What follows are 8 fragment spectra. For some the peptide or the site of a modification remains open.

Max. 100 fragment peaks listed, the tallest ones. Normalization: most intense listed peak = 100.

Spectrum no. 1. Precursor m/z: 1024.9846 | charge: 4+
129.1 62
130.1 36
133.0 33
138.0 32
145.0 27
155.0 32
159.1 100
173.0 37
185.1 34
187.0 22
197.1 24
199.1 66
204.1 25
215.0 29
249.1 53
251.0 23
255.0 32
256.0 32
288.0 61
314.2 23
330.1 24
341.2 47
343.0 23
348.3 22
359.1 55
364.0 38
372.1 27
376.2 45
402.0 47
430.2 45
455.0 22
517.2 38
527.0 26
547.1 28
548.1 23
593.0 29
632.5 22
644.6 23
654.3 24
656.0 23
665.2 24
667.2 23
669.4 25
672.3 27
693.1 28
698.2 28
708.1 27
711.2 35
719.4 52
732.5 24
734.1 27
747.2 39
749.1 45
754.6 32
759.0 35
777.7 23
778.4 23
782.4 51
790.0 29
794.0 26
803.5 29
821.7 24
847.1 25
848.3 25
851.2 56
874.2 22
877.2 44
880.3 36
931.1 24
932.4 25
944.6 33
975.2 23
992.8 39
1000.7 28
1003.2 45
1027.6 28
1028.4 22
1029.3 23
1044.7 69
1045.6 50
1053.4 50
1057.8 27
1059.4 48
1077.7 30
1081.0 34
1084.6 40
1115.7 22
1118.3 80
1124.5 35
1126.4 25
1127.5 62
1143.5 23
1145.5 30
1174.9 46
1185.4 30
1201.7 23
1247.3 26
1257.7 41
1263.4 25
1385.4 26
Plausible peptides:
* TADAWGAAKPSPASGSFELFSNFNGTVKDDFSEFDNLR as its M+1 isotope | favoured
* TADAWGAAKPSPASGSFELFSNFN[Deamidated]GTVKDDFSEFDNLR | outside chance
The extra dalton could be deamidation or an isotope peak.
Matched peaks (first sequence): {"159.1": "imm W", "173.0": "b2", "288.0": "y2 or b3", "359.1": "b4", "402.0": "y3", "517.2": "y4", "880.3": "y7", "1027.6": "y8", "1028.4": "y8 isotope", "1118.3": "y30+++", "1126.4": "y19++", "1385.4": "y11"}

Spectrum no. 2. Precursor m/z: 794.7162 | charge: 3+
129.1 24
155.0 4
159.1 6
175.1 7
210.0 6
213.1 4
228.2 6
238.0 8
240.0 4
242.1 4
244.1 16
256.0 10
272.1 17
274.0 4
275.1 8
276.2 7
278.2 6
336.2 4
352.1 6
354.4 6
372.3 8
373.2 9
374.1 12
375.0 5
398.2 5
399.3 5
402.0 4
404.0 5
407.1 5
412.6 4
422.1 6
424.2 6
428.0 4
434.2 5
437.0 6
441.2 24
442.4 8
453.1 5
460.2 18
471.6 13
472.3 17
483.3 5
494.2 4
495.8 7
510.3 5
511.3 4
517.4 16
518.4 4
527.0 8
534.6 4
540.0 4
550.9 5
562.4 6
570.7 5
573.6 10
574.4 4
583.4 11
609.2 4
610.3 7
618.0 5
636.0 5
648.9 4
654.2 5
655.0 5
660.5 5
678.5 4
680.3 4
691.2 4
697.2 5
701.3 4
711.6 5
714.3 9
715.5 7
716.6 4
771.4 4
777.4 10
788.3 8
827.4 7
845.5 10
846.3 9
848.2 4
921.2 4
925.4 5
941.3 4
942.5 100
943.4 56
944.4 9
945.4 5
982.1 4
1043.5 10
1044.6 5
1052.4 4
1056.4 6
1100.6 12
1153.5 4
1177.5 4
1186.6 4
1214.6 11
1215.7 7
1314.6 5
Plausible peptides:
* RSKS[Phospho]PASTSSVNGTPGSQLSTPR | outside chance
* RSKSPAST[Phospho]SSVNGTPGSQLSTPR | outside chance
* RSKSPASTS[Phospho]SVNGTPGSQLSTPR | outside chance
* RSKSPASTSS[Phospho]VNGTPGSQLSTPR | outside chance
The peaks do not settle the modification site.
Matched peaks (first sequence): {"129.1": "a1", "175.1": "y1", "244.1": "b2", "272.1": "y2", "372.3": "b3", "373.2": "y3", "399.3": "b8-H3PO4++", "441.2": "b4-H3PO4", "460.2": "y4", "550.9": "y11++", "771.4": "y7-NH3", "788.3": "y7", "827.4": "y8-H2O", "845.5": "y8", "942.5": "y9", "943.4": "y9 isotope", "1043.5": "y10", "1044.6": "y10 isotope", "1052.4": "b10-NH3", "1100.6": "y11", "1214.6": "y12", "1215.7": "y12 isotope"}

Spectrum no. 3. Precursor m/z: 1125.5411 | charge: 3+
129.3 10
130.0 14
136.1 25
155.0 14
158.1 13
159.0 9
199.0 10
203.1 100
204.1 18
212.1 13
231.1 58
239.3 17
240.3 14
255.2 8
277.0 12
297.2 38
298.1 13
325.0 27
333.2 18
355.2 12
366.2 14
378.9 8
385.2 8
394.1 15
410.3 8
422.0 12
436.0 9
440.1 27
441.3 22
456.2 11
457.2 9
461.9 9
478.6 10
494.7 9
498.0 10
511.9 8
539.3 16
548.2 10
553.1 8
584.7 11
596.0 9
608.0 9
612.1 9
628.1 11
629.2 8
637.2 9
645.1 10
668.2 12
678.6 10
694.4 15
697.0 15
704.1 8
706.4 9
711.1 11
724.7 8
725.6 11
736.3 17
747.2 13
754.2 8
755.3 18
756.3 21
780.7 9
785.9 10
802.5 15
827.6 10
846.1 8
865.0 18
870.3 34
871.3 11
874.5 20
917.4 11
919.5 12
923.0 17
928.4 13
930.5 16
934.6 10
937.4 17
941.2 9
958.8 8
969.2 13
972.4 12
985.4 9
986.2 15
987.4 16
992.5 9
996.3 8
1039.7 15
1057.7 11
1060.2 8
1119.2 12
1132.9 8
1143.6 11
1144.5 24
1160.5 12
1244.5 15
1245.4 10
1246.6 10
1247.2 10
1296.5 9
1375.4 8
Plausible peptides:
* MVIPGGIDVNTYLQKPSQGMTSADDFFQGTR as its M+1 isotope | uncertain
* MVIPGGIDVNTYLQKPSQGMTSADDFFQ[Deamidated]GTR | outside chance
* MVIPGGIDVNTYLQKPSQ[Deamidated]GMTSADDFFQGTR | outside chance
* MVIPGGIDVNTYLQ[Deamidated]KPSQGMTSADDFFQGTR | outside chance
Matched peaks (first sequence): {"136.1": "imm Y", "158.1": "y1-NH3", "203.1": "a2", "231.1": "b2", "333.2": "y3", "755.3": "y6", "870.3": "y7", "871.3": "y7 isotope", "985.4": "y8", "1057.7": "y19++", "1143.6": "y10", "1244.5": "y11", "1245.4": "y11 isotope"}

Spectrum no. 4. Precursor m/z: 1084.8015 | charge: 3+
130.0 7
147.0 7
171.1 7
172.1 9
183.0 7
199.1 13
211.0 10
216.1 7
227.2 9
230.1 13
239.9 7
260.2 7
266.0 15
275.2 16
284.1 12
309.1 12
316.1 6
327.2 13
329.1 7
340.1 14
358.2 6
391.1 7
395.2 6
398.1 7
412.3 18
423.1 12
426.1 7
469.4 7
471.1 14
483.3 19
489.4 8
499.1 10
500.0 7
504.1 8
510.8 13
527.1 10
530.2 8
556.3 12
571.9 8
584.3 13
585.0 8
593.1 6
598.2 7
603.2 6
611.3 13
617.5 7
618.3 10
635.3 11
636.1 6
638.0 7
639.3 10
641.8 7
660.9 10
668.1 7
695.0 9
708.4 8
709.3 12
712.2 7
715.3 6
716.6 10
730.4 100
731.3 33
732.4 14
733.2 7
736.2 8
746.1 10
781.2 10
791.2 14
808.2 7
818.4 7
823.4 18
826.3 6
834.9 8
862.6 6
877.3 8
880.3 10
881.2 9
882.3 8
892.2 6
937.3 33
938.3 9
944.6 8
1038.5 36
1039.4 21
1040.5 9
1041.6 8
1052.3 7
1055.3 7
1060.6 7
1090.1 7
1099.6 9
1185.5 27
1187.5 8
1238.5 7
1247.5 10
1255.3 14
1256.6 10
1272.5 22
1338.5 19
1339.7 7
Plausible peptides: unknown

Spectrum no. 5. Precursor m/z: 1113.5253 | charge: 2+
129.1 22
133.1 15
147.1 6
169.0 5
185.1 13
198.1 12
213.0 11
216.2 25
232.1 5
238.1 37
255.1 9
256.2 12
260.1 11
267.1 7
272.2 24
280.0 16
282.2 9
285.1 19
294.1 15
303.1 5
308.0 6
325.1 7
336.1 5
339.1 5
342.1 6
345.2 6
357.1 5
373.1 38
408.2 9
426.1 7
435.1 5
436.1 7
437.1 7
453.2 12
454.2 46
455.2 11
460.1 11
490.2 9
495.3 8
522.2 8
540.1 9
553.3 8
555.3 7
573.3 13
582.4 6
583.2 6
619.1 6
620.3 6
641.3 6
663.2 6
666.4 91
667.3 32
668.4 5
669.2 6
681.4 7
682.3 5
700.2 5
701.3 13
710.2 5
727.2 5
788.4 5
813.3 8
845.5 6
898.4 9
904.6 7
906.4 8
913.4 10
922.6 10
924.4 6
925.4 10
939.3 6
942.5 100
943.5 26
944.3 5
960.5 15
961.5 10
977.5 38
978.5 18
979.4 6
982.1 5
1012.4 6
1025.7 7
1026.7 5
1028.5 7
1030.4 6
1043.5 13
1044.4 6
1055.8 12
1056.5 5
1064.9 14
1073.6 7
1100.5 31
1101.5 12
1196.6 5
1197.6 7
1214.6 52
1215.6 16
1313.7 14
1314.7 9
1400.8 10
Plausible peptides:
* SKS[Phospho]PASTSSVNGTPGSQLSTPR | uncertain
* SKSPAS[Phospho]TSSVNGTPGSQLSTPR | outside chance
* SKSPAST[Phospho]SSVNGTPGSQLSTPR | outside chance
The peaks do not settle the modification site.
Matched peaks (first sequence): {"198.1": "b2-H2O", "216.2": "b2", "255.1": "y2-NH3", "272.2": "y2", "285.1": "b3-H3PO4", "373.1": "y3", "453.2": "b5-H3PO4", "460.1": "y4", "573.3": "y5", "641.3": "b7-H3PO4", "701.3": "y6 or y14++", "788.4": "y7", "845.5": "y8", "913.4": "b9", "922.6": "y19++", "924.4": "y9-H2O", "942.5": "y9", "943.5": "y9 isotope", "977.5": "b21-H3PO4++", "1012.4": "b10", "1028.5": "b11-H3PO4", "1043.5": "y10", "1044.4": "y10 isotope", "1064.9": "precursor-H3PO4++", "1100.5": "y11", "1101.5": "y11 isotope", "1196.6": "y12-H2O", "1197.6": "y12-NH3", "1214.6": "y12", "1215.6": "y12 isotope", "1313.7": "y13", "1314.7": "y13 isotope", "1400.8": "y14"}

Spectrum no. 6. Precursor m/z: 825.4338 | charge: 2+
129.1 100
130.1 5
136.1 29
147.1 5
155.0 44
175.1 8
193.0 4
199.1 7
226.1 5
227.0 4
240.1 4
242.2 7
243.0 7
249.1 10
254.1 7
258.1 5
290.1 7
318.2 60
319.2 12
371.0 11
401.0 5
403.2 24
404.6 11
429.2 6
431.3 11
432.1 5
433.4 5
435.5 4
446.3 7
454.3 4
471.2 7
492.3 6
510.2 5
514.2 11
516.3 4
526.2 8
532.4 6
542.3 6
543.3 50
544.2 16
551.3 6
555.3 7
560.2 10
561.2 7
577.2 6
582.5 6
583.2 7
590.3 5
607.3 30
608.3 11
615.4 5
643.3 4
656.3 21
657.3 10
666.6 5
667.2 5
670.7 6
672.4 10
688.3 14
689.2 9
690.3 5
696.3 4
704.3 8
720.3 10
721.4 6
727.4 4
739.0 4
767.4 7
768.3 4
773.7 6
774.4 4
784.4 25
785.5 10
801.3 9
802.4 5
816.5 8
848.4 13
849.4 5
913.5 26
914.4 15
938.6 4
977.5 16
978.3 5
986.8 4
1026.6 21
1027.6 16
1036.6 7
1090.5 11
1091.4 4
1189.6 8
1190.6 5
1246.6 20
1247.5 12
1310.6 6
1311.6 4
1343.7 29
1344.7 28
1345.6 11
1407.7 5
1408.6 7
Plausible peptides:
* LKPGYLEQLPGM[Oxidation]MR as its M+1 isotope | uncertain
* LKPGYLEQLPGMM[Oxidation]R as its M+1 isotope | uncertain
The peaks do not settle the modification site.
Matched peaks (first sequence): {"136.1": "imm Y", "175.1": "y1", "242.2": "b2", "510.2": "y4", "542.3": "b5-NH3", "590.3": "y5-NH3", "607.3": "y5", "608.3": "y5 isotope", "656.3": "y11++", "672.4": "b6", "720.3": "y6", "784.4": "b7-NH3", "785.5": "b7-NH3 isotope", "848.4": "y7", "849.4": "y7 isotope", "977.5": "y8", "978.3": "y8 isotope", "1090.5": "y9", "1091.4": "y9 isotope", "1310.6": "y11", "1311.6": "y11 isotope", "1343.7": "b12", "1344.7": "b12 isotope", "1407.7": "y12"}

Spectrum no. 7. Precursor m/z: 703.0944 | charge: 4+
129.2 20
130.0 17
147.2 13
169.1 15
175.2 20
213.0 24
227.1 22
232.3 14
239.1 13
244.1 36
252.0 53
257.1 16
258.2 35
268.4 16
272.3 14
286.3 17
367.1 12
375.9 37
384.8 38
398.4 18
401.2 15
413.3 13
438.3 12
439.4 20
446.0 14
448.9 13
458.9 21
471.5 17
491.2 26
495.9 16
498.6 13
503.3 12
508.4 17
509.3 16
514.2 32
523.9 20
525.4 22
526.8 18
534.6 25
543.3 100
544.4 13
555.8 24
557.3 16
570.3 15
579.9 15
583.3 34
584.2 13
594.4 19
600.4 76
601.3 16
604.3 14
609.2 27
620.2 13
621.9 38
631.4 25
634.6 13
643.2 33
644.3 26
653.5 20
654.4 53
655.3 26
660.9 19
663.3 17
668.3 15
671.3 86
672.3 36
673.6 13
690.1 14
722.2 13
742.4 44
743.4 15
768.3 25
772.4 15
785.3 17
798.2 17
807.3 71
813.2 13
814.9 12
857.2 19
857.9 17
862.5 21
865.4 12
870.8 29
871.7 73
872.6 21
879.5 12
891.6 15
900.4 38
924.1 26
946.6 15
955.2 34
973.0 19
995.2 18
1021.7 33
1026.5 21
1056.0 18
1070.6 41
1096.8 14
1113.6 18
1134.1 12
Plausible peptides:
* Q[Deamidated]RQEEPPPGPQRPDQPASAAAGPGNQK | favoured
* QRQ[Deamidated]EEPPPGPQRPDQPASAAAGPGNQK | outside chance
The peaks do not settle the modification site.
Matched peaks (first sequence): {"147.2": "y1", "257.1": "y2-H2O", "258.2": "a2", "272.3": "b4++ or y5++", "543.3": "y5 or b4", "583.3": "y6-NH3", "584.2": "y6-NH3 isotope", "600.4": "y6", "601.3": "y6 isotope", "671.3": "y7", "742.4": "y8", "743.4": "y8 isotope", "807.3": "b14++", "871.7": "b15++", "900.4": "y10", "924.1": "y19++", "973.0": "y20++", "1134.1": "y23++ or b22++"}

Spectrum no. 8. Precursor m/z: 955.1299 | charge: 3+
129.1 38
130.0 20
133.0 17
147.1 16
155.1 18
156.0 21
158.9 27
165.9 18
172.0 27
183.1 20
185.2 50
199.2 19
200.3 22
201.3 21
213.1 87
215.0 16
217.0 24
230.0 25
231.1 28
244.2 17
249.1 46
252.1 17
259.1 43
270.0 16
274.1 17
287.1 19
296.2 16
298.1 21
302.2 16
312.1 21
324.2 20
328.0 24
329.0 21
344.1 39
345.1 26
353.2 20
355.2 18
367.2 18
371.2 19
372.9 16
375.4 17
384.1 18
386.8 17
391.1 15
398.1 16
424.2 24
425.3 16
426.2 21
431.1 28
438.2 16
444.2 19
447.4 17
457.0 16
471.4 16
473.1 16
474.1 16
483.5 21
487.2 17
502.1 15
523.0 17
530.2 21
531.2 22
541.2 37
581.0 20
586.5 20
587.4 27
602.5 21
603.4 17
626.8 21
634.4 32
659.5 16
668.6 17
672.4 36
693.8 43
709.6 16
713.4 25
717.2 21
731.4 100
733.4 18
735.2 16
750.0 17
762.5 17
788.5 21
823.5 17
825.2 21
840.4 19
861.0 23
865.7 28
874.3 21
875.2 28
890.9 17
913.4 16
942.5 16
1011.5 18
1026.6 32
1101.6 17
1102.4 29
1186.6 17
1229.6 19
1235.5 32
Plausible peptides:
* EFDPDMVLVSAGFDALEGHTPPLGGYK as its M+1 isotope | favoured
Matched peaks: {"129.1": "y1-H2O", "147.1": "y1", "213.1": "y4++", "249.1": "a2", "259.1": "b2-H2O", "367.2": "y3", "424.2": "y4", "634.4": "y6", "713.4": "y7-H2O", "717.2": "b6-H2O", "731.4": "y7", "735.2": "b6", "762.5": "b14++", "865.7": "y17++", "1026.6": "y10"}

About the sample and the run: Material from Rattus norvegicus was analysed. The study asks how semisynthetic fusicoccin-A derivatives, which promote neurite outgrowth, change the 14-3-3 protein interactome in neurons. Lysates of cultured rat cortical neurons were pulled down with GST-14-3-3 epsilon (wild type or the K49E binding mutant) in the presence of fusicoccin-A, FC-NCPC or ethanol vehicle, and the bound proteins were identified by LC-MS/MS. Peptides were produced with trypsin as the protease. The experiment used Orbitrap Fusion as its mass spectrometer. Fragment tolerance: 0.5 m/z.